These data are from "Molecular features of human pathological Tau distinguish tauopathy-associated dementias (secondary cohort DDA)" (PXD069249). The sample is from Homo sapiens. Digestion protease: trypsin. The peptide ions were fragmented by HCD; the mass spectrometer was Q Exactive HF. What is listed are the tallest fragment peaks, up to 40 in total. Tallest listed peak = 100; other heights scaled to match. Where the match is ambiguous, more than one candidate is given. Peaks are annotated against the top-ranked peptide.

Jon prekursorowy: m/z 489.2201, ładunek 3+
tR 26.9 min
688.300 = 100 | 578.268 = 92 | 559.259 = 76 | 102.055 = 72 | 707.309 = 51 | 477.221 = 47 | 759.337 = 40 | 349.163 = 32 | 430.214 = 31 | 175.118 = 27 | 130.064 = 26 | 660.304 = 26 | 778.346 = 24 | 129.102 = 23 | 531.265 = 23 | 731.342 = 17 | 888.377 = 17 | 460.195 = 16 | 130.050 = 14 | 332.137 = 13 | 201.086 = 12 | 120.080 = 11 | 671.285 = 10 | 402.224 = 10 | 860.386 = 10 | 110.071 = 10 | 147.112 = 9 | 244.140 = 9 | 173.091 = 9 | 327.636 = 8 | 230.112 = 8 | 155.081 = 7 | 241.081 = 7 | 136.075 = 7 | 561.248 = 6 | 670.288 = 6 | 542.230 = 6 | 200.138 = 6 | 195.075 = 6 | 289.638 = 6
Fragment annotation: 175.118 y1, 349.163 y2, 477.221 y3, 578.268 y4, 289.638 y4 2+, 707.309 y5, 778.346 y6, 244.140 b2, 430.214 b3, 559.259 b4, 688.300 b5, 759.337 b6, 888.377 b7, 332.137 y2-NH3, 460.195 y3-NH3, 542.230 b4-NH3, 670.288 b5-H2O, 402.224 a3, 531.265 a4, 660.304 a5, 731.342 a6, 860.386 a7, 173.091 int(EA-CO), 201.086 int(EA), 230.112 int(TQ), 102.055 imm. E
Proposed sequence: RSWEEAETQC[Propionamide]R (90%)
Modifications: propionamide on C10; Formula: C59H92N20O22S; Calculated mass: 1464.6416 Da; Share of listed intensity explained: 84%; Bonds covered: 9 of 10; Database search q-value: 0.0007; Neutral mass: 1464.638 Da; Residues whose order the peaks leave open: R1-S2